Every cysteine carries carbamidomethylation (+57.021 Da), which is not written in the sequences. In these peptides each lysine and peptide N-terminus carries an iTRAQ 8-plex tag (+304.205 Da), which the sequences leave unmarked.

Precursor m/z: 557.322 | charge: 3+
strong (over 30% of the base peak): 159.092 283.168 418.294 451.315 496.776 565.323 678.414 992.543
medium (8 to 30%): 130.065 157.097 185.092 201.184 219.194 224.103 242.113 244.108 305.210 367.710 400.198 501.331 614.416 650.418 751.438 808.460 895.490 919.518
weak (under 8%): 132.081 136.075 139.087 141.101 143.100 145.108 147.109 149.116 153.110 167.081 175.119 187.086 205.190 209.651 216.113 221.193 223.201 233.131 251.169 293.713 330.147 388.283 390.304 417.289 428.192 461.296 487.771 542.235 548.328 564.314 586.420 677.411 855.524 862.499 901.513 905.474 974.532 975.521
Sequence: IM[Oxidation]IPSGWNK [99%]
Molecular formula: C62[13C]14H124N18[15N]2O19S; Theoretical neutral mass: 1668.9483 Da; Intensity explained: 64%; Measured neutral mass: 1668.944 Da
Identified fragments: 451.315 y1; 751.438 y3; 808.460 y4; 895.490 y5; 992.543 y6; 496.776 y6++; 418.294 b1; 678.414 b3; 862.499 b5; 919.518 b6; 548.328 y2-NH3; 367.710 y3-NH3++; 974.532 y6-H2O; 975.521 y6-NH3; 487.771 y6-H2O++; 501.331 b2-CH4SO; 614.416 b3-CH4SO; 855.524 b6-CH4SO; 901.513 b6-H2O; 390.304 a1; 650.418 a3; 157.097 int. PS-CO; 167.081 int. PS-H2O; 185.092 int. PS; 216.113 int. GW-CO; 224.103 int. PSG-H2O; 242.113 int. PSG; 244.108 int. GW; 428.192 int. PSGW; 542.235 int. PSGWN; 159.092 immonium W; 305.210 whole tag

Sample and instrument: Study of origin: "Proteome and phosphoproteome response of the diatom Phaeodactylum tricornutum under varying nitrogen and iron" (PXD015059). Organism(s): Phaeodactylum tricornutum. Experimental condition: material: cells. The protein sample was treated with trypsin for digestion. The mass spectrometer used for acquisition was LTQ Orbitrap Velos.